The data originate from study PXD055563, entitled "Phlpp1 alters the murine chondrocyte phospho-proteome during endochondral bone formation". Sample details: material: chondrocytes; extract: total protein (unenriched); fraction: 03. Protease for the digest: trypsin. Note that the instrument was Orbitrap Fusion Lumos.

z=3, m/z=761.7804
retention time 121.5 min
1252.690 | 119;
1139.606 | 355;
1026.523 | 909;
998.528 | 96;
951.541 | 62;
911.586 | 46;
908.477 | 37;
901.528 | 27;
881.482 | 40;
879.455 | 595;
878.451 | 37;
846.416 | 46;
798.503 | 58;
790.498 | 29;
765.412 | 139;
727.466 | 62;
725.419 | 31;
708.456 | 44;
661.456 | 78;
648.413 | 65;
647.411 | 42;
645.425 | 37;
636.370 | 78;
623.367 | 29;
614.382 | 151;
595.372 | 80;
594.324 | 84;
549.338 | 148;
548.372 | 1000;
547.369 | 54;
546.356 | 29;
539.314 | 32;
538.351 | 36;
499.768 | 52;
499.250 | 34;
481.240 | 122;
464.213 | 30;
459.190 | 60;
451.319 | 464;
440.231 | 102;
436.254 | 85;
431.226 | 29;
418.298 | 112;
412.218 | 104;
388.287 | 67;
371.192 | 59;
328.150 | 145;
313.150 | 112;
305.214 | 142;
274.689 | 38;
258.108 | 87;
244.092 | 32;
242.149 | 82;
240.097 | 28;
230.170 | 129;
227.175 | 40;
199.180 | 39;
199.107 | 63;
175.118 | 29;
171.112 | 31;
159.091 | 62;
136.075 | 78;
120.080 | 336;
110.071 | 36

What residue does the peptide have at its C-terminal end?
K = lysine.

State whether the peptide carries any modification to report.
Yes. Mods: a TMTpro tag on the N-terminus and a TMTpro tag on K14.

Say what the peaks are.
ion	m/z
y1 +K(+304.21)	451.32
y2 +P	548.37
y2 2+	274.69
y3 +I	661.46
y4 +E	790.50
b1 +(+304.21)-M	436.25
b2 +L	549.34
b3 +S	636.37
b4 +E	765.41
b5 +N	879.46
b6 +F	1026.52
b7 +I	1139.61
b8 +L	1252.69
y5-NH3	901.53
a6	998.53
IL-CO internal	199.18
IL internal	227.18
QE-H2O internal	240.10
LQ internal	242.15
EN internal	244.09
QE internal	258.11
LQE internal	371.19
immonium F	120.08
whole tag	305.21

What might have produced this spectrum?
(+304.21)-MLSENFILLQEIPK(+304.21)
Match probability: 0.99

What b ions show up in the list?
b1, b2, b3, b4, b5, b6, b7 and b8.

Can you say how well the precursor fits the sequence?
That is an error of -0.5 ppm, since the calculated m/z is 761.7808.